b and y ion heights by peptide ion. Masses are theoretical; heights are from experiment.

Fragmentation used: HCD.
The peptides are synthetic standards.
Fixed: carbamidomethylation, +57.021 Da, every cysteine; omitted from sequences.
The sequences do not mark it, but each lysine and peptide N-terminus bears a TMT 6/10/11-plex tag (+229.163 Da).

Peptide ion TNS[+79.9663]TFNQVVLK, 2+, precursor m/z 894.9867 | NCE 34
331.218 [300] b1
376.276 [999] y1
445.261 [250] b2
489.360 [500] y2
588.428 [370] y3
687.497 [160] y4
815.555 [80] y5
929.598 [100] y6
1076.667 [80] y7
1102.477 [40] b7
1177.714 [40] y8

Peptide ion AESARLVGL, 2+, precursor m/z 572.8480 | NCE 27
189.123 [500] y2
288.192 [166] y3
301.207 [500] b1
372.714 [999] b5 2+
429.256 [166] b6 2+
430.250 [333] b2
478.790 [999] b7 2+
507.301 [666] b8 2+
715.446 [333] y7
844.489 [166] y8

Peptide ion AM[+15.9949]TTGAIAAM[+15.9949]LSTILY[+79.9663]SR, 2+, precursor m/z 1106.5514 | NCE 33
175.119 [370] y1
262.151 [300] y2
301.207 [549] b1
448.243 [240] b2
505.181 [410] y3
549.290 [180] b3
618.265 [579] y4
650.338 [250] b4
707.360 [130] b5
731.349 [250] y5
778.397 [450] b6
832.396 [270] y6
891.481 [599] b7
919.428 [440] y7
962.518 [400] b8
1032.513 [270] y8
1033.555 [999] b9
1180.590 [180] b10
1250.585 [160] y10
1321.622 [360] y11
1562.765 [160] y14